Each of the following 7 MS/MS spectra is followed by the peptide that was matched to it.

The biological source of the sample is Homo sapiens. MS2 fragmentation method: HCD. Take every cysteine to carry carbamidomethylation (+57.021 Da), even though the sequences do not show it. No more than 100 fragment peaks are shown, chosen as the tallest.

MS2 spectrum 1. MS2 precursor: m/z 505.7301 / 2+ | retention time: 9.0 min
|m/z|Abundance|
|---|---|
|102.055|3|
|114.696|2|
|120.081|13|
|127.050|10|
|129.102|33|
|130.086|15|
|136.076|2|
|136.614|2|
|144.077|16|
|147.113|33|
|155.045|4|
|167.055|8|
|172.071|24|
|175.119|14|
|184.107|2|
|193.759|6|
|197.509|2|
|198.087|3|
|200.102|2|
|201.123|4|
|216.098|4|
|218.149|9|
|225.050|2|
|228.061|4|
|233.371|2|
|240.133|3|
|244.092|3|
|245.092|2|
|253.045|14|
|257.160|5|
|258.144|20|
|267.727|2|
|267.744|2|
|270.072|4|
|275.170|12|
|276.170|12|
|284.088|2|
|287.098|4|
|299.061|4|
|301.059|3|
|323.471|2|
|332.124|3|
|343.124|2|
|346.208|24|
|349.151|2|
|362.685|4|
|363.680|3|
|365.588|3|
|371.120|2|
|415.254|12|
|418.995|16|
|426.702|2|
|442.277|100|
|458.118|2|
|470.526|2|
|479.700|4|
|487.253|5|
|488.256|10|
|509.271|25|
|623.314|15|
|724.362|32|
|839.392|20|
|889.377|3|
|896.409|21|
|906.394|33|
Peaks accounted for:
mz,ion
147.113,y1 +K
275.170,y2 +Q
346.208,y3 +A
509.271,y4 +Y
623.314,y5 +N
724.362,y6 +T
362.685,y6^2
839.392,y7 +N[Deamidated]
896.409,y8 +G
172.071,b2 +NG
287.098,b3 +N[Deamidated]
129.102,y1-H2O
130.086,y1-NH3
257.160,y2-H2O
258.144,y2-NH3
155.045,b2-NH3
270.072,b3-NH3
371.120,b4-NH3
144.077,a2
198.087,int TN-H2O
200.102,int AQ
216.098,int TN
349.151,int NYA
136.076,Y immonium
Call: NGN[Deamidated]TNYAQK
Chance of being right: 99%

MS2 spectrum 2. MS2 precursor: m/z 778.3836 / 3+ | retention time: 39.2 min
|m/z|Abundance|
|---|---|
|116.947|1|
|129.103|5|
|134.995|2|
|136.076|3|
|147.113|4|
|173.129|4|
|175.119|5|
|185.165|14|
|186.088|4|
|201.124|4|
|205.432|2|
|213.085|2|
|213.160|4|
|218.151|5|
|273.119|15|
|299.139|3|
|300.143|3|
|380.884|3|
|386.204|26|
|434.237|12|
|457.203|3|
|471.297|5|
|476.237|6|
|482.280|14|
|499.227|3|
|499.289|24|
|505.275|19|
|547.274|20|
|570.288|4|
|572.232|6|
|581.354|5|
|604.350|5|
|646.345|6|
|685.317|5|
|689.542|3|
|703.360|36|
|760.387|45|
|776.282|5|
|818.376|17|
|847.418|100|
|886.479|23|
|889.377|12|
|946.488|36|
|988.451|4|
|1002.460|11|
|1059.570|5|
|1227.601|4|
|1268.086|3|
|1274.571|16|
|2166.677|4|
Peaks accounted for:
mz,ion
147.113,y1 +K
218.151,y2 +A
476.237,y4 +EE
547.274,y5 +A
646.345,y6 +V
703.360,y7 +G
760.387,y8 +G
847.418,y9 +S
946.488,y10 +V
1059.570,y11 +L
201.124,b2 +IS
386.204,b4 +GQ
499.289,b5 +I
818.376,b8 +GM[Oxidation]D
1002.460,b10 +PS
1274.571,b13 +SGQ
129.103,y1-H2O
173.129,a2
471.297,a5
185.165,int LV-CO
186.088,int GQ
213.160,int LV
273.119,int SGQ
457.203,int PSSGQ
570.288,int PSSGQL
Call: ISGQIGM[Oxidation]DPSSGQLVSGGVAEEAK
Chance of being right: 99%

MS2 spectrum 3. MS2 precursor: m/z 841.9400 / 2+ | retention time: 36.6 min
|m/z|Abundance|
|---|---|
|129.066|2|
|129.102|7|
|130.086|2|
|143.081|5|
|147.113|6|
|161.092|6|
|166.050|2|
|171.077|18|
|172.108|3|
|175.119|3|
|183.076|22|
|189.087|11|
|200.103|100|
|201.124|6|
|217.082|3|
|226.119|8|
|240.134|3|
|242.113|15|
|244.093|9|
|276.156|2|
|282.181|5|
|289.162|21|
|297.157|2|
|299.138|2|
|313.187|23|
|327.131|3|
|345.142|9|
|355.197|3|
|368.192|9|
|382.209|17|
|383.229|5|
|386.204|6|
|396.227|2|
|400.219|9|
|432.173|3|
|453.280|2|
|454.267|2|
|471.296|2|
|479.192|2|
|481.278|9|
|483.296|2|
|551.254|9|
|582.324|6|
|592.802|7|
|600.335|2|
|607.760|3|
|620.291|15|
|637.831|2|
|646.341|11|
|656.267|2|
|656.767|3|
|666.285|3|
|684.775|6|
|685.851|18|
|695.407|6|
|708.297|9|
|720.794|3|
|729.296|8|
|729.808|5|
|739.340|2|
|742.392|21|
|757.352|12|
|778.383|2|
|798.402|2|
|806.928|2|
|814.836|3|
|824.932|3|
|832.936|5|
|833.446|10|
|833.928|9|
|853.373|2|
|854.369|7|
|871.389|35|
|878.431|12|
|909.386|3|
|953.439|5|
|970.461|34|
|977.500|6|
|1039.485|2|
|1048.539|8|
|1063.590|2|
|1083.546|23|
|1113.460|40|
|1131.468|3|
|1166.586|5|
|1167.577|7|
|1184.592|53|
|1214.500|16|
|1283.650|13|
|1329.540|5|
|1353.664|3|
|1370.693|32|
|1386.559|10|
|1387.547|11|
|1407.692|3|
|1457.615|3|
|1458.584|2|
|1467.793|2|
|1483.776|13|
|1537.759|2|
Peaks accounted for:
mz,ion
147.113,y1 +K
276.156,y2 +E
620.291,y5 +SEQ
757.352,y6 +H
871.389,y7 +N
970.461,y8 +V
1083.546,y9 +L
1184.592,y10 +T
592.802,y10^2
1283.650,y11 +V
1370.693,y12 +S
685.851,y12^2
1483.776,y13 +I
742.392,y13^2
200.103,b2 +AQ
313.187,b3 +I
400.219,b4 +S
600.335,b6 +VT
1063.590,b10
129.102,y1-H2O
130.086,y1-NH3
386.204,y3-H2O
739.340,y6-H2O
853.373,y7-H2O
854.369,y7-NH3
953.439,y8-NH3
1166.586,y10-H2O
1353.664,y12-NH3
183.076,b2-NH3
382.209,b4-H2O
481.278,b5-H2O
582.324,b6-H2O
695.407,b7-H2O
172.108,a2
832.936,precursor-H2O^2
189.087,int SE-CO
201.124,int IS
217.082,int SE
327.131,int SEQ-H2O
345.142,int SEQ
Call: AQISVTLVNHSEQEK
Chance of being right: 99%

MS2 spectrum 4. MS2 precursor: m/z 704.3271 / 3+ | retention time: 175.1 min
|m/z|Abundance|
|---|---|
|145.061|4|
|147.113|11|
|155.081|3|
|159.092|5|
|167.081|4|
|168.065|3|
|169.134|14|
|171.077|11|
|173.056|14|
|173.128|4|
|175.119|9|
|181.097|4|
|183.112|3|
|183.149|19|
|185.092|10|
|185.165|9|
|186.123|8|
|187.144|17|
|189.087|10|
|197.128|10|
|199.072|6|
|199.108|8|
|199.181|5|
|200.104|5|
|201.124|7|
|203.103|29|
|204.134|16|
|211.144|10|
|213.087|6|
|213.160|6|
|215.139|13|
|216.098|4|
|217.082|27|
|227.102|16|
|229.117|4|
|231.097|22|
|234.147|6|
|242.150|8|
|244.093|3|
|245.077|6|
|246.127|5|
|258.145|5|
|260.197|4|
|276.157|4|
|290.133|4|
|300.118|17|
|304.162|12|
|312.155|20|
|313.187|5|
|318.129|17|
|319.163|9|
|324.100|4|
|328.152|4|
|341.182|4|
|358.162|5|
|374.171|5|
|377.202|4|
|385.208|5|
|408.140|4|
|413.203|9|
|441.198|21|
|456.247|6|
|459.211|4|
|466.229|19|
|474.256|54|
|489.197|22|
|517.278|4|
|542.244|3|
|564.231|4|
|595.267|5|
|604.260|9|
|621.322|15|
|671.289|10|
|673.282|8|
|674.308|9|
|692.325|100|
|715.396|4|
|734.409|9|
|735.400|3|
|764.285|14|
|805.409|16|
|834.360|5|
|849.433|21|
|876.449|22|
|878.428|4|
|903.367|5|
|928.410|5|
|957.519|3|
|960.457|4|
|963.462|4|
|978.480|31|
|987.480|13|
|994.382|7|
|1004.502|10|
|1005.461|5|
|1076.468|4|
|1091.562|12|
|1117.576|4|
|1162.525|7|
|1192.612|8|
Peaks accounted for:
mz,ion
147.113,y1 +K
204.134,y2 +G
319.163,y3 +D
466.229,y4 +F
595.267,y5 +E
692.325,y6 +P
805.409,y7 +L
876.449,y8 +A
1004.502,y9 +Q
1117.576,y10 +I
1005.461,y17^2
231.097,b2 +TE
328.152,b3 +P
542.244,b5 +VD
671.289,b6 +E
834.360,b7 +Y
994.382,b8 +C
186.123,y2-H2O
674.308,y6-H2O
987.480,y9-NH3
213.087,b2-H2O
203.103,a2
312.155,int PVD
313.187,int IQA
374.171,int PEF
408.140,int DEY
441.198,int EPVD
489.197,int PEFD
604.260,int PVDEY
Call: TEPVDEYCIQALPEFDGK
Chance of being right: 99%

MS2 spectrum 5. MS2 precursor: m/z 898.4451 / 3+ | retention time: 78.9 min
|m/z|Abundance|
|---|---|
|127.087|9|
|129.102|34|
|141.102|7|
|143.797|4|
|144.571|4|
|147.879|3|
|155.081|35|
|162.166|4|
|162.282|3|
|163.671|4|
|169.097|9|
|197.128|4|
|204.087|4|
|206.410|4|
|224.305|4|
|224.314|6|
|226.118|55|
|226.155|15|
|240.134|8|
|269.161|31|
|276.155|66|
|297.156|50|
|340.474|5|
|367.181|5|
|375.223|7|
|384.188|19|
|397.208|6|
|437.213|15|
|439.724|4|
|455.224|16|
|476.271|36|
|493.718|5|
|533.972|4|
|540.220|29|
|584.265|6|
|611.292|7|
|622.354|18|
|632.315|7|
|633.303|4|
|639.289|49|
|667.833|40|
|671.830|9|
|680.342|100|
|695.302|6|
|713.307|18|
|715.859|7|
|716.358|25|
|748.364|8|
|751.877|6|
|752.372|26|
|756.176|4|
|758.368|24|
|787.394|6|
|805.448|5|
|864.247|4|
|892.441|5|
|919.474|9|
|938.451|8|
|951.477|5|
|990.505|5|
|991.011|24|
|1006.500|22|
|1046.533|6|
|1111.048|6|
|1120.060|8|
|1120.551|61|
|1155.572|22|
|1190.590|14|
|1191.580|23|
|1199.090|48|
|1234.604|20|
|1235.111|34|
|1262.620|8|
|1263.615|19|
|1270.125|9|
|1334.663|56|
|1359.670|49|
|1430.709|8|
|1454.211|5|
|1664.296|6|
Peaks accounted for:
mz,ion
276.155,y2 +KE
375.223,y3 +V
476.271,y4 +T
919.474,y8
1006.500,y9 +S
1120.551,y10 +N
1191.580,y11 +A
1262.620,y12 +A
1359.670,y13 +P
680.342,y13^2
1430.709,y14 +A
715.859,y14^2
991.011,y19^2
1120.060,y21^2 +EE
1155.572,y22^2 +A
1199.090,y23^2 +S
1234.604,y24^2 +A
1270.125,y25^2 +A
155.081,b2 +GP
226.118,b3 +A
297.156,b4 +A
384.188,b5 +S
455.224,b6 +A
584.265,b7 +E
713.307,b8 +E
938.451,b10 +PK
1263.615,b13 +PVE
632.315,b13^2
1334.663,b14 +A
667.833,b14^2
716.358,b15^2 +P
751.877,b16^2 +A
787.394,b17^2 +A
671.830,y13-NH3^2
1046.533,y20-H2O^2
1111.048,y21-H2O^2
1190.590,y23-NH3^2
437.213,b6-H2O
695.302,b8-H2O
127.087,a2
269.161,a4
892.441,precursor-H2O^3
141.102,int PA-CO
169.097,int PA
197.128,int PV
226.155,int PK
240.134,int PAA
397.208,int PVEA
622.354,int PKPVEA
1235.111,y24^2 iso1
Call: GPAASAEEPKPVEAPAANSDQTVTVKE
Chance of being right: 99%

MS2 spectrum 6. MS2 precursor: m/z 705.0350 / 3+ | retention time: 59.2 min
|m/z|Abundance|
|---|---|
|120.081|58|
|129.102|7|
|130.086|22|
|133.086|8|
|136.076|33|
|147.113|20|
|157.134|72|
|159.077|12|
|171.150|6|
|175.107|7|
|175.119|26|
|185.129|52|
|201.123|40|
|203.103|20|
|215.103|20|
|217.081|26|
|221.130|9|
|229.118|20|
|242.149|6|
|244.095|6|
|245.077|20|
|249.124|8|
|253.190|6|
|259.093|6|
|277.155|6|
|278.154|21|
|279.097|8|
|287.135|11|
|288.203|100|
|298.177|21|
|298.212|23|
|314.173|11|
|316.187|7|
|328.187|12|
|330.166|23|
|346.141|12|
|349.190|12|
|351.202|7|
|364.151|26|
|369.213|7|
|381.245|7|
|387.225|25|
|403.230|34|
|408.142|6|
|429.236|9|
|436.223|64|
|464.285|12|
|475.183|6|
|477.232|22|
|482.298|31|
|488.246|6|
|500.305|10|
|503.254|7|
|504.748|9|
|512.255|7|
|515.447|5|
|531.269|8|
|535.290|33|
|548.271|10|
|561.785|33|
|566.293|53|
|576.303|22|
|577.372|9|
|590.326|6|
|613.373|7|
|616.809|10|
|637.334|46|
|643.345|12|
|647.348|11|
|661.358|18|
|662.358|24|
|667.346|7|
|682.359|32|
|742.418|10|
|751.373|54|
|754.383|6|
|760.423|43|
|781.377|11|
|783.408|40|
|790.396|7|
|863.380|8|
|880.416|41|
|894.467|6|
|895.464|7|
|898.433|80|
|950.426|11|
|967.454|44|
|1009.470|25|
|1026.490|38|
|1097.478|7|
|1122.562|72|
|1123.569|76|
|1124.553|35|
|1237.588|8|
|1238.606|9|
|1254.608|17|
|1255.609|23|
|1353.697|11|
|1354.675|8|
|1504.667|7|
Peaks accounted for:
mz,ion
147.113,y1 +K
278.154,y2 +M
349.190,y3 +A
436.223,y4 +S
535.290,y5 +V
682.359,y6 +F
783.408,y7 +T
898.433,y8 +D
1026.490,y9 +Q
1254.608,y11 +DL
185.129,b2 +AL
548.271,b5 +FTD
661.358,b6 +L
760.423,b7 +V
129.102,y1-H2O
130.086,y1-NH3
880.416,y8-H2O
1009.470,y9-NH3
504.748,y9-H2O^2
643.345,b6-H2O
742.418,b7-H2O
157.134,a2
159.077,int SA
201.123,int DL-CO
215.103,int VD
217.081,int TD
221.130,int FT-CO
229.118,int DL
242.149,int LQ
244.095,int QD
249.124,int FT
314.173,int VVD
328.187,int DLV
330.166,int TDL
346.141,int FTD-H2O
364.151,int FTD
429.236,int TDLV
477.232,int LFTD
120.081,F immonium
1255.609,y11 iso1
Call: ALFTDLVVDLQDTFVSAMK
Chance of being right: 99%

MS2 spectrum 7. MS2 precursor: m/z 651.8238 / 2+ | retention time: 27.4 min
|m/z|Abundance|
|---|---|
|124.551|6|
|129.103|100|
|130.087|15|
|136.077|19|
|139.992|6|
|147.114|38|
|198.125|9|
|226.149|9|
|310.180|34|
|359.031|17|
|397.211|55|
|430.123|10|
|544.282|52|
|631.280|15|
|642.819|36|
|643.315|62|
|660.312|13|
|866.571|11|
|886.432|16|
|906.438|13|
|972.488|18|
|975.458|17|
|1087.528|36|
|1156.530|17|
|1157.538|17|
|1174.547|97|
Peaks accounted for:
mz,ion
147.114,y1 +K
310.180,y2 +Y
397.211,y3 +S
544.282,y4 +F
972.488,y8
1174.547,y10 +SD
906.438,b8
1156.530,b10 +SY
129.103,y1-H2O
130.087,y1-NH3
198.125,b2-H2O
975.458,b9-H2O
642.819,precursor-H2O^2
643.315,precursor-NH3^2
136.077,Y immonium
1157.538,b10 iso1
Call: KSDSNQVFSYK
Chance of being right: 99%